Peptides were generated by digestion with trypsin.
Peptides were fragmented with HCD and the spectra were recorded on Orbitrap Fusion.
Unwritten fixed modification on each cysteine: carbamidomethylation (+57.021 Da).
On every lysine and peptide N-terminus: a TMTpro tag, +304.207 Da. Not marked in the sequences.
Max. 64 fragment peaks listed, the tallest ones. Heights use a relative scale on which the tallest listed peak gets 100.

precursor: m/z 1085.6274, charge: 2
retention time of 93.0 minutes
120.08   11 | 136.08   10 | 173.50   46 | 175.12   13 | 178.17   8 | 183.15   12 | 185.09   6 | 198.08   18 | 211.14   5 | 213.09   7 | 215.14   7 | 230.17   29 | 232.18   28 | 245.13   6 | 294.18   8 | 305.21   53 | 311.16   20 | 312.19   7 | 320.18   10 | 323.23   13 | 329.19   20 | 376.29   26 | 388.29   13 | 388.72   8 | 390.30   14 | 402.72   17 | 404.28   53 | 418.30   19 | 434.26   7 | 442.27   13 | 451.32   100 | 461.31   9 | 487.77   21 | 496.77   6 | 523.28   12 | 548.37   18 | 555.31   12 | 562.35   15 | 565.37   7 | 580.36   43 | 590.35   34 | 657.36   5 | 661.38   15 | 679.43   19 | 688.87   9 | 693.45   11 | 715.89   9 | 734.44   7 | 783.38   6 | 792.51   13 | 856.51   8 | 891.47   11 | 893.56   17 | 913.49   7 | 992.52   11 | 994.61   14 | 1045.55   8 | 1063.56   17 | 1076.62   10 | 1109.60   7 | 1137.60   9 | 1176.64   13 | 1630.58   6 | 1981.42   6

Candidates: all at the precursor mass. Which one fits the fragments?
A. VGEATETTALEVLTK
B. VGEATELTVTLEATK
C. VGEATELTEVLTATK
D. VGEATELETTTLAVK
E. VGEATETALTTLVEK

The answer is VGEATETALTTLVEK, option E.

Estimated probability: 99%
Annotation:
215.14 → internal-LT
305.21 → intact tag
376.29 → a(1)
404.28 → b(1)
451.32 → y(1)
461.31 → b(2)
562.35 → a(3)
580.36 → y(2)
590.35 → b(3)
661.38 → b(4)
679.43 → y(3)
792.51 → y(4)
891.47 → b(6)
893.56 → y(5)
992.52 → b(7)
994.61 → y(6)
1045.55 → b(8)-H2O
1063.56 → b(8)
1076.62 → precursor-H2O++
1176.64 → b(9)